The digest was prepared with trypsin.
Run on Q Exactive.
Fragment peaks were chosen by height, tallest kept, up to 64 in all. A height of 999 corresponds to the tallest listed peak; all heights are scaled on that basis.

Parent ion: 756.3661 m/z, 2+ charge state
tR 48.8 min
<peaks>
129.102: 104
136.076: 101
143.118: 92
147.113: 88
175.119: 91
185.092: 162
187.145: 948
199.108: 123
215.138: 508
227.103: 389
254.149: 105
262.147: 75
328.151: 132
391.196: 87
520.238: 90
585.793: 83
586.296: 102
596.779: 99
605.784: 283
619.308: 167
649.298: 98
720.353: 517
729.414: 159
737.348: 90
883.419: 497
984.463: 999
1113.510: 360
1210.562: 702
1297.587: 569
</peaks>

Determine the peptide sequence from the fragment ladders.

From precursor m/z 756.3661 and charge 2+, the neutral mass comes to 1510.718 Da.

y fragments, read from the C-terminus, starting with one water and one proton (19.018):
y1 175.119: +156.101 = R
y2 262.147: +87.028 = S
y3 391.196: +129.049 = E
y4 520.238: +129.042 = E
y5 619.308: +99.070 = V
y6 720.353: +101.045 = T
y7 883.419: +163.066 = Y
y8 984.463: +101.044 = T
y9 1113.510: +129.047 = E
y10 1210.562: +97.052 = P
y11 1297.587: +87.025 = S
Going from the last y ion to the whole peptide (MH+): 214.14 = a gap consistent with L/I + T

Sequence with mass gaps: {214.14}SPETYTVEESR.

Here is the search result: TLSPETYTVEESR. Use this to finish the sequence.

- TL: calculated 214.132, observed 214.14
Its calculated mass is 1510.715 Da, and the precursor gives 1510.718.

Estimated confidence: very high, 99%
Peak identities:
136.08  imm. Y
175.12  y1
185.09  int SP
187.15  a2
199.11  int PE-CO
215.14  b2
227.10  int PE
262.15  y2
328.15  int PET
391.20  y3
520.24  y4
596.78  y10-H2O++
605.78  y10++
619.31  y5
649.30  y11++
720.35  y6
883.42  y7
984.46  y8
1113.51  y9
1210.56  y10
1297.59  y11